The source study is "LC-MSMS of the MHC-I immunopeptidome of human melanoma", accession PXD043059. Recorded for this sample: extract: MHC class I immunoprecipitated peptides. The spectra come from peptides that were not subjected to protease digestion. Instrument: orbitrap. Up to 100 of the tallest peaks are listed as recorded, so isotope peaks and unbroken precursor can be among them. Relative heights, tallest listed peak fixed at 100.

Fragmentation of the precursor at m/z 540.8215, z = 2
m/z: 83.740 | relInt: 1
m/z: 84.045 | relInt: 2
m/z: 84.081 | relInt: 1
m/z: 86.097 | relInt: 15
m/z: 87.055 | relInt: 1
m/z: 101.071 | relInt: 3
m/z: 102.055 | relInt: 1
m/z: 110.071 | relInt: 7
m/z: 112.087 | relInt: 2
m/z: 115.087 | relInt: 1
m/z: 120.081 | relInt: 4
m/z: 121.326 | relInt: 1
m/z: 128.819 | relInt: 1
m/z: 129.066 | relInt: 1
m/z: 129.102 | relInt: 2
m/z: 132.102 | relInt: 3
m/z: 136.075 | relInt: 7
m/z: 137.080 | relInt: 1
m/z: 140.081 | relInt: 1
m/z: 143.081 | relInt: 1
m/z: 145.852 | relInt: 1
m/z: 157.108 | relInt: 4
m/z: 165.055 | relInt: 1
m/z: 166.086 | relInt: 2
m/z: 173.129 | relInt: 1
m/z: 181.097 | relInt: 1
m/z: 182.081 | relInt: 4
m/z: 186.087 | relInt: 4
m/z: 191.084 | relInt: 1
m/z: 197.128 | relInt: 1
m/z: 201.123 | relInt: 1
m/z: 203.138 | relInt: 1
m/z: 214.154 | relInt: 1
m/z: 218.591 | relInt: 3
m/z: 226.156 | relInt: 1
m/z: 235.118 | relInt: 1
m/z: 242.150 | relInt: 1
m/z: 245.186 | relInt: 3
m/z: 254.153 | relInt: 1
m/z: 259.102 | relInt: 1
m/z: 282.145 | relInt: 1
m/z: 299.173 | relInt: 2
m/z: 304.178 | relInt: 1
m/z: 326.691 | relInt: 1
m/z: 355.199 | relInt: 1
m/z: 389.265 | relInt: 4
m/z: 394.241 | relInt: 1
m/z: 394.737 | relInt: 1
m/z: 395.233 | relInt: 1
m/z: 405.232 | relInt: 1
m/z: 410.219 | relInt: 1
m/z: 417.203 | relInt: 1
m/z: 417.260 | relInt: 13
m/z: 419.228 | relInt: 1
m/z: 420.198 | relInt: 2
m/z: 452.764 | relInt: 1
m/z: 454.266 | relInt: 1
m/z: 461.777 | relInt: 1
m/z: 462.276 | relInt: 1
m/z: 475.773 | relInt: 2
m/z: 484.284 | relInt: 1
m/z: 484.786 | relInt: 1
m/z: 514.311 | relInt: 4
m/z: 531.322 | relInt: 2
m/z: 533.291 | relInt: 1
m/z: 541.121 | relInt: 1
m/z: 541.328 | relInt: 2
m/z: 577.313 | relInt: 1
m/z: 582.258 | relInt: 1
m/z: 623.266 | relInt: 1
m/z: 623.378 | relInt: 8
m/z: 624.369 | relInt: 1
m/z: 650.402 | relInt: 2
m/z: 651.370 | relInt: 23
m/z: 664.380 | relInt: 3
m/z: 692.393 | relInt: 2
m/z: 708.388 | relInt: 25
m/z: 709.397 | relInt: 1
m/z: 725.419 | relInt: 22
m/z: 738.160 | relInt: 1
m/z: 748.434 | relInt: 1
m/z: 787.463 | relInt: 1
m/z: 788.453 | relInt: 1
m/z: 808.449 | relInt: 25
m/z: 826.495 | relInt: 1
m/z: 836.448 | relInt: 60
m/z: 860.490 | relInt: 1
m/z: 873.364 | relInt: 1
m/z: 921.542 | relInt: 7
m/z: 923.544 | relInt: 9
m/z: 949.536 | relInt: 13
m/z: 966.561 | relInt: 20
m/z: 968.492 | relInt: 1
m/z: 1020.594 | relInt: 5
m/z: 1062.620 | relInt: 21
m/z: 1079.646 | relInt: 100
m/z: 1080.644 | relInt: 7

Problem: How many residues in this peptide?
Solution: The peptide is 9 residues long.

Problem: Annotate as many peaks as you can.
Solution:
y1 132.102
y2 245.186
y6 664.380
b2 304.178
b3 417.260
b4 514.311
b5 651.370
b6 708.388
b7 836.448
b8 949.536
b7-NH3++ 410.219
a3 389.265
a5 623.378
a8 921.542
internal-GQ 186.087
internal-QL-CO 214.154
internal-PH 235.118
internal-QL 242.150
internal-GQL 299.173
internal-PHGQ 420.198
imm. Q-NH3 84.045
imm. L/I 86.097
imm. Q 101.071
imm. H 110.071
imm. R-NH3 112.087
imm. F 120.081
b6 iso1 709.397

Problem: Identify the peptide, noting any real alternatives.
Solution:
* RFLPHGQLL, near certain

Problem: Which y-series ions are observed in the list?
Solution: y1, y2 and y6.

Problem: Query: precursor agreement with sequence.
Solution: m/z calculated: 540.8193. Resulting error: +4.1 ppm.